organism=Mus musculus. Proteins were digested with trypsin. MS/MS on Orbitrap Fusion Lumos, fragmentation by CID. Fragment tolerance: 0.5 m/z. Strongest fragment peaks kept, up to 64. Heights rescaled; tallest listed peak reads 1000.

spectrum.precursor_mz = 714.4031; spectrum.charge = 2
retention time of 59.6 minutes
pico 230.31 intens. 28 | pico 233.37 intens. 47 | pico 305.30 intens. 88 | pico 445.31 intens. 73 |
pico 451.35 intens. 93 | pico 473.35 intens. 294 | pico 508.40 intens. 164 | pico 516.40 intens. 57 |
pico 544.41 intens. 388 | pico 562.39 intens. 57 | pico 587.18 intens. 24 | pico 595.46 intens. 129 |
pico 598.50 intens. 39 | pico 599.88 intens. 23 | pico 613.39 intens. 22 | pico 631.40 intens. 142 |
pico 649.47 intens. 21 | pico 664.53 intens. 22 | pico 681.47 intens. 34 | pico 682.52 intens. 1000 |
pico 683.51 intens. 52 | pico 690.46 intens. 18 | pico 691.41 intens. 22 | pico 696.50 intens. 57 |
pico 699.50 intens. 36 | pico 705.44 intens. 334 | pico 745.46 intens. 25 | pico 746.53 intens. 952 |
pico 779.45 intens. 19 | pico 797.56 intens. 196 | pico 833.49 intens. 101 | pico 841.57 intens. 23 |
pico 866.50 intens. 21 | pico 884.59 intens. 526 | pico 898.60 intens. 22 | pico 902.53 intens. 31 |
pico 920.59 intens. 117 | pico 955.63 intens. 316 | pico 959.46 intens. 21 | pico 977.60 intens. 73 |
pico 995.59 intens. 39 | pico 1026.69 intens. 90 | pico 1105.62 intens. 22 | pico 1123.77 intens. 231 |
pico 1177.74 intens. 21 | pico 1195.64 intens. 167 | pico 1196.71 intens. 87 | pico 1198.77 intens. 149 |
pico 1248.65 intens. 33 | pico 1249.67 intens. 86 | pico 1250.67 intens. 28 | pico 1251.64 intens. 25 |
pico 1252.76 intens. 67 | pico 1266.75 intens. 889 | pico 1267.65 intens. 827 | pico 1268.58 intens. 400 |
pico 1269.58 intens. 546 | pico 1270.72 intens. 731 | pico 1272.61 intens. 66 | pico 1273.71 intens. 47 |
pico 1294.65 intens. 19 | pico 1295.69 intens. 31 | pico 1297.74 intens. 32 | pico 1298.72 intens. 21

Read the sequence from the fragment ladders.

Precursor record: m/z 714.4031 | charge 2+ | neutral mass 1426.792 Da.

y ions in order from the C-terminus, measured from water plus a proton (19.018):
y1 451.35: +432.33 = K(+304.21)
y2 508.40: +57.05 = G
y3 595.46: +87.06 = S
y4 682.52: +87.06 = S
y5 797.56: +115.04 = D
y6 884.59: +87.03 = S
y7 955.63: +71.04 = A
y8 1026.69: +71.06 = A
Last y ion to MH+: 401.11 = P with the terminal +304.21

b fragments, read from the N-terminus, starting with one proton (1.007):
b2 473.35: +472.34 = tentatively A + P, after taking off the terminal +304.21, order unknown
b3 544.41: +71.06 = A
b4 631.40: +86.99 = S
b5 746.53: +115.13 = D
b6 833.49: +86.96 = S
b7 920.59: +87.10 = S
b8 977.60: +57.01 = G
Subtract the last b ion from the whole peptide (MH+, less water): 432.19 = K(+304.21)

This spectrum was matched to (tmtpro)-PAASDSSGK(tmtpro), which has a computed mass of 1426.791 Da.

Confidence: 99%
Ion assignments:
m/z 445.31: a2
m/z 451.35: y1
m/z 473.35: b2
m/z 508.40: y2
m/z 516.40: a3
m/z 544.41: b3
m/z 595.46: y3
m/z 613.39: b4-H2O
m/z 631.40: b4
m/z 664.53: y4-H2O
m/z 682.52: y4
m/z 683.51: y4 iso1
m/z 705.44: p-H2O++
m/z 746.53: b5
m/z 779.45: y5-H2O
m/z 797.56: y5
m/z 833.49: b6
m/z 866.50: y6-H2O
m/z 884.59: y6
m/z 902.53: b7-H2O
m/z 920.59: b7
m/z 955.63: y7
m/z 977.60: b8
m/z 1026.69: y8